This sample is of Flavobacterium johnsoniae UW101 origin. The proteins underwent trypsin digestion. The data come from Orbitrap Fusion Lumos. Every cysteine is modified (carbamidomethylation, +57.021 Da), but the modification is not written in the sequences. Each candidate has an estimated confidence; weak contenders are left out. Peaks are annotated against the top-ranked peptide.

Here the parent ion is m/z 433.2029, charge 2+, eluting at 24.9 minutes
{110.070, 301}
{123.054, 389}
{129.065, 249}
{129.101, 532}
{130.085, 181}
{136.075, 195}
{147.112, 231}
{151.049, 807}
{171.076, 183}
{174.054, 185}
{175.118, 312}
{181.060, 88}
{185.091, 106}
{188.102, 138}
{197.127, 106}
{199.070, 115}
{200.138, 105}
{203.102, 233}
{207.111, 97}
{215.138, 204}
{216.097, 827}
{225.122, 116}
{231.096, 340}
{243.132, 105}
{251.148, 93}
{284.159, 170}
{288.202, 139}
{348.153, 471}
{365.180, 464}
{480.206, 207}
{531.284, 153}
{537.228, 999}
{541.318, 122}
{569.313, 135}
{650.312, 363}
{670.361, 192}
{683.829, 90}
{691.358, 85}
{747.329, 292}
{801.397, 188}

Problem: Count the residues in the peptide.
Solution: 7 residues in total.

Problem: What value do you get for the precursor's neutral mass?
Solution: 864.391 Da, from (m/z − 1.00728) × 2.

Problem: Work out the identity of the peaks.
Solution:
147.112,y1
365.180,y2
480.206,y3
537.228,y4
650.312,y5
216.097,b2
129.101,y1-H2O
130.085,y1-NH3
348.153,y2-NH3
747.329,y6-NH3
199.070,b2-NH3
188.102,a2

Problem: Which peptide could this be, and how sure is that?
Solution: TNIGDW[Dioxidation]K
Certainty: 90%

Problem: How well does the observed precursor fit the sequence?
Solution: With a calculated m/z of 433.2061, the error comes to -7.5 ppm.

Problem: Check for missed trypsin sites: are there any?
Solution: None were missed.

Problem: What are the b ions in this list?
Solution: b2.

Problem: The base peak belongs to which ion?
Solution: The identity of the m/z 537.228 peak is y4: the last 4 residues (GDWK), charge 1+.